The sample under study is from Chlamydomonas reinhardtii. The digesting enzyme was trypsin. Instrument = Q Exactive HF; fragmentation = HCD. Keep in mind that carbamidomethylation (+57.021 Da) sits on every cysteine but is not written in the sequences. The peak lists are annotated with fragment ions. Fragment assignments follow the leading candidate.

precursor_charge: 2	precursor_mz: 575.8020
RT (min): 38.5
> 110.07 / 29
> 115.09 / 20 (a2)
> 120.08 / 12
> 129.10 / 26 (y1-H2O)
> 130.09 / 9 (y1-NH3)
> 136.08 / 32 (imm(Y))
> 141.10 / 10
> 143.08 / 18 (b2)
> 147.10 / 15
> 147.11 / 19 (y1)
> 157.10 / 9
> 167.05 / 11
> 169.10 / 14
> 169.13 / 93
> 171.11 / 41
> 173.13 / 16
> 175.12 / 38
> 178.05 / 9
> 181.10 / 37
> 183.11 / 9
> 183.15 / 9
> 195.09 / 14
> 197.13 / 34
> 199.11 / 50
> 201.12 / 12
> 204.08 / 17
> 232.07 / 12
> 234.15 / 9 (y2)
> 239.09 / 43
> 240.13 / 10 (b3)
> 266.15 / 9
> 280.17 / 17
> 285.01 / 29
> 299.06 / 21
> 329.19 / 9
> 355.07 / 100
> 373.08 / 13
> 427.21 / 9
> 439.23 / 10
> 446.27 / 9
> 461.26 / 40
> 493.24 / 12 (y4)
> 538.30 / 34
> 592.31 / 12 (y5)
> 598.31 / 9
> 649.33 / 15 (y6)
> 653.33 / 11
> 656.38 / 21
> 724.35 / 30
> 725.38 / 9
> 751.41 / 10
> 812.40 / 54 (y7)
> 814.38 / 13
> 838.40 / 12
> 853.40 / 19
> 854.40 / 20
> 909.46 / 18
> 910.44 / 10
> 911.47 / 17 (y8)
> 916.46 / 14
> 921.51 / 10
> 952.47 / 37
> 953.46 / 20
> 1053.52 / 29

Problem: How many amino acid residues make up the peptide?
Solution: The peptide has 11 residues.

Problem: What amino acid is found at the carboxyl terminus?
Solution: K, lysine.

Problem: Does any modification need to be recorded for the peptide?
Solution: Nope.

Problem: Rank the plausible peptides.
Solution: AAPVYGVCVSK (high, 99%)

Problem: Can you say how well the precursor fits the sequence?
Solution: Referenced to the computed m/z of 575.7999, the error is +3.7 ppm.

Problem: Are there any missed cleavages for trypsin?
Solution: No.

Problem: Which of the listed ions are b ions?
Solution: b2 and b3.